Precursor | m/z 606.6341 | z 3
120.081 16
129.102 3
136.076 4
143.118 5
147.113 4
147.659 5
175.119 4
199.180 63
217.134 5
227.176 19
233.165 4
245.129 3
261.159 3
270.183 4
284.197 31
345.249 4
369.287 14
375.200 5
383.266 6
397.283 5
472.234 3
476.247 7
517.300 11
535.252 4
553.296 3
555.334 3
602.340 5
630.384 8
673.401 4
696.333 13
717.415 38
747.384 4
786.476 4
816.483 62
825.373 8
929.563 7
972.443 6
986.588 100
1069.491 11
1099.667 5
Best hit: IFVGNAFPFEGYTGGGGK
Confidence: very strong, 99%
Modifications: none | Chemical formula: C86H120N20O24 | Theoretical neutral mass: 1816.8784 Da | Mass error: +1.1 ppm | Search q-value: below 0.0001 | Protein: Long-chain-fatty-acid--CoA ligase FadD13 (fadD2, P95227) | Protein positions: 417-434 | Organism: Mycobacterium tuberculosis | Residues whose order the peaks leave open: I1-F2, V3-F7, G11-Y12
Fragment matches:
120.081	imm F
129.102	y1-H2O
136.076	imm Y
147.113	y1
233.165	a2
261.159	b2
375.200	y5
476.247	y6
535.252	y11++
696.333	y8
825.373	y9
972.443	y10
1069.491	y11
Likely also present: LIGIVSIGDVVK (2+), giving b2 227.176, b3 284.197, y3 345.249, b4 397.283, y5 517.300, y6 630.384, y7 717.415, y8 816.483, y9 929.563, y10 986.588, y11 1099.667

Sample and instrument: Taxonomy: Mycobacterium tuberculosis H37Rv. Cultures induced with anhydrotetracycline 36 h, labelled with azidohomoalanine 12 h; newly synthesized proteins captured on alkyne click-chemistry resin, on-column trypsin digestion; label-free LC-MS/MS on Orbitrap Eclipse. Protease: trypsin. Source instrument: Orbitrap Eclipse.